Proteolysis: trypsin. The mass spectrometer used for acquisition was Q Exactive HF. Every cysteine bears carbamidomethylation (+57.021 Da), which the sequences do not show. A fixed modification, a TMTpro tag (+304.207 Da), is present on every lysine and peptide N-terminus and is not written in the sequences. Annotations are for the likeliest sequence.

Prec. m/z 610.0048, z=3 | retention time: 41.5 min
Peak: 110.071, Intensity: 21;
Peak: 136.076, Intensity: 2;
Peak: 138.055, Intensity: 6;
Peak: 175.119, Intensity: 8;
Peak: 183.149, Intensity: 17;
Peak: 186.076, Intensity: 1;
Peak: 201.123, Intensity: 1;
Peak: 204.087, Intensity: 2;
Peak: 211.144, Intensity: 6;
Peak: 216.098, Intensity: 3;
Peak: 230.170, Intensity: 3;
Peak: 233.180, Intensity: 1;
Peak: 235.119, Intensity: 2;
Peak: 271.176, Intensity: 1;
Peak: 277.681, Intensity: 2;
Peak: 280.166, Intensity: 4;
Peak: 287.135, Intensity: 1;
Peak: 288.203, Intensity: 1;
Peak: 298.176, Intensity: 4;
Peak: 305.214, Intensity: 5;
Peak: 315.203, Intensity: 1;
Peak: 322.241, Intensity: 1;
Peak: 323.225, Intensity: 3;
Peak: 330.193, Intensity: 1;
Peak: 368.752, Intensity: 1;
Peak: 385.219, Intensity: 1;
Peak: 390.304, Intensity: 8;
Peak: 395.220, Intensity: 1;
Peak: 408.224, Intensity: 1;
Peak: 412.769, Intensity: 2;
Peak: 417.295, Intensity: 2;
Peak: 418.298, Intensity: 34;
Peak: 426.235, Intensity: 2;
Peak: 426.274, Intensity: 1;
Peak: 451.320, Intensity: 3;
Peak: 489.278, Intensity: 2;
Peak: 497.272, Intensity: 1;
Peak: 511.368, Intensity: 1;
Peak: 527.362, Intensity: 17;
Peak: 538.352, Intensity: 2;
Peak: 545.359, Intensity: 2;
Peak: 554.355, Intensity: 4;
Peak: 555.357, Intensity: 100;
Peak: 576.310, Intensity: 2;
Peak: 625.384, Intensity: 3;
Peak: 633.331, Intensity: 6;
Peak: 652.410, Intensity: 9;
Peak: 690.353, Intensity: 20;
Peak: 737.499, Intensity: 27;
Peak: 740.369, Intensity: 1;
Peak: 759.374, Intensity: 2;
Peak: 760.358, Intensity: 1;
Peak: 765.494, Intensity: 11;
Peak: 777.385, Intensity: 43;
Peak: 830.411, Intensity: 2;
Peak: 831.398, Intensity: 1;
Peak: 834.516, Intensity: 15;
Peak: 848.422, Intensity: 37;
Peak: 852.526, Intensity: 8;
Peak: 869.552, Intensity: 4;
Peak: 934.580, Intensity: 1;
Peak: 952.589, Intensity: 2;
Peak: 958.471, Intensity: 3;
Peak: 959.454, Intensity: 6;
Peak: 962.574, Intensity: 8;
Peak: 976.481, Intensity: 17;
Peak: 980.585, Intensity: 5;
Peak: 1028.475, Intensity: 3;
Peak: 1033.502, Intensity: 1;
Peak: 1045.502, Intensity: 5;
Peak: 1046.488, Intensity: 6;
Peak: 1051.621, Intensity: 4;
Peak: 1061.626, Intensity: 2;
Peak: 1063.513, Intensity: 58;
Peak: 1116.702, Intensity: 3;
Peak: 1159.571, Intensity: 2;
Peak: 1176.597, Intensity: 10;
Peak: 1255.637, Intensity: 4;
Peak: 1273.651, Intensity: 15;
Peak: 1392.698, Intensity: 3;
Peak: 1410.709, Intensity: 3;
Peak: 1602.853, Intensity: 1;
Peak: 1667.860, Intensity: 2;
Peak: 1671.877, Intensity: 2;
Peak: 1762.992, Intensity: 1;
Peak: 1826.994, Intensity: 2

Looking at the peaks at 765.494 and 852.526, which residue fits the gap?
The peaks are 87.032 apart, matching serine (S) with residue mass 87.032.

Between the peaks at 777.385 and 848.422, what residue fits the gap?
The residue mass of alanine (A) is 71.037, which matches the gap of 71.037.

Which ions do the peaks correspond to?
* 175.12 = y1+ +R
* 288.20 = y2+ +I
* 489.28 = y4+ +SN
* 576.31 = y5+ +S
* 633.33 = y6+ +G
* 690.35 = y7+ +G
* 777.39 = y8+ +S
* 848.42 = y9+ +A
* 976.48 = y10+ +Q
* 1063.51 = y11+ +S
* 1176.60 = y12+ +L
* 1273.65 = y13+ +P
* 1410.71 = y14+ +H
* 418.30 = b1+ +I
* 555.36 = b2+ +H
* 652.41 = b3+ +P
* 765.49 = b4+ +L
* 852.53 = b5+ +S
* 980.59 = b6+ +Q
* 1051.62 = b7+ +A
* 271.18 = y2-NH3+
* 385.22 = y3-NH3+
* 759.37 = y8-H2O+
* 760.36 = y8-NH3+
* 830.41 = y9-H2O+
* 831.40 = y9-NH3+
* 958.47 = y10-H2O+
* 959.45 = y10-NH3+
* 1045.50 = y11-H2O+
* 1046.49 = y11-NH3+
* 1159.57 = y12-NH3+
* 1255.64 = y13-H2O+
* 1392.70 = y14-H2O+
* 834.52 = b5-H2O+
* 962.57 = b6-H2O+
* 390.30 = a1+
* 527.36 = a2+
* 737.50 = a4+
* 952.59 = a6+
* 183.15 = int. PL-CO
* 201.12 = int. LS
* 211.14 = int. PL
* 216.10 = int. SQ
* 235.12 = int. HP
* 280.17 = int. PLS-H2O
* 287.14 = int. SQA
* 298.18 = int. PLS
* 426.24 = int. PLSQ
* 497.27 = int. PLSQA
* 110.07 = H immonium
* 305.21 = cleaved tag

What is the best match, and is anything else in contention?
IHPLSQASGGSSNIR (0.99)